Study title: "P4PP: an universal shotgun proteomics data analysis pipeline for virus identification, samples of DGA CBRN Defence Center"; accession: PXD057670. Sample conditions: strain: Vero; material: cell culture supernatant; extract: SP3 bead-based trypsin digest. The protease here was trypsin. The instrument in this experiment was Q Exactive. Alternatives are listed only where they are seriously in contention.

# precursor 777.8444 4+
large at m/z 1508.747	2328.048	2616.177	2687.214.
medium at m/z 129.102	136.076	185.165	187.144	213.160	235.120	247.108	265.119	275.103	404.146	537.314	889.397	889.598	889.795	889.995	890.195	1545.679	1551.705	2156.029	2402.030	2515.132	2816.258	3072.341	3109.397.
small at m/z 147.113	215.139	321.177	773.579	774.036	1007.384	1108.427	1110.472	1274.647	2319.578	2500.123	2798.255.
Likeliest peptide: EYEATLEECCAKDDPHACYSTVFDKLK (0.90)
PTMs: none
Elemental formula: C134H202N32O47S3
Mass error: -2.5 ppm
Matched intensity: 38%
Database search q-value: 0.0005
Protein: Albumin (ALB, P02769)
Protein positions: 375-401
Observed mass: 3107.348 Da
Order not shown by the fragments: E1-Y2, E7-D14, P15-H16, A17-L26
Assigned peaks: 2616.177 is y23, 2687.214 is y24, 1508.747 is y13, 2515.132 is y22, 129.102 is y1-H2O, 2816.258 is y25, 136.076 is imm Y, 2402.030 is y21, 265.119 is a2, 404.146 is b3-H2O, 275.103 is b2-H2O, 2798.255 is y25-H2O, 1274.647 is y11, 147.113 is y1